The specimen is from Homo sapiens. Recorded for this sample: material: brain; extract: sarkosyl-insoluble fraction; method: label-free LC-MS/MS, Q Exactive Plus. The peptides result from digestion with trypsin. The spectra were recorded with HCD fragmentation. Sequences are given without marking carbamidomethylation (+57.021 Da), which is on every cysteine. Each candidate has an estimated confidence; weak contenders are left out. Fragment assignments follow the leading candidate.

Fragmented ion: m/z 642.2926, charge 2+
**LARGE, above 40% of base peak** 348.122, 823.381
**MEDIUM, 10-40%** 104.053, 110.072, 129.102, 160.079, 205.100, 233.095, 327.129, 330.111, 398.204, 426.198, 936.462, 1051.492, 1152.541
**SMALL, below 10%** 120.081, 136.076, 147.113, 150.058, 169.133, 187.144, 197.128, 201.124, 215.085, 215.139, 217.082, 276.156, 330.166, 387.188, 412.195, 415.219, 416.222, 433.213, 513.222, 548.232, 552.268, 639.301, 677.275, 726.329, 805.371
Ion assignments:
823.381 y7
348.122 b3
104.053 Imm-M
330.111 b3-H2O
205.100 a2
1051.492 y9
233.095 b2
129.102 y1-H2O
1152.541 y10
936.462 y8
120.081 Imm-F
726.329 y6
548.232 internal PSSFE
215.085 b2-H2O
147.113 y1
677.275 internal PSSFEE
330.166 internal TDL
412.195 y7 2+
805.371 y7-H2O
639.301 y5
552.268 y4
217.082 internal TD
387.188 y3-H2O
276.156 y2
Assignment: MTDLPSSFEEK
Confidence: confident, 99%
Elemental formula: C55H86N12O21S
Theoretical neutral mass: 1282.5751 Da
Intensity explained: 74%
Species: Homo sapiens
Observed mass: 1282.571 Da
Peptide ends: one end was not made by the enzyme
Residues the ladder does not order: F8-E9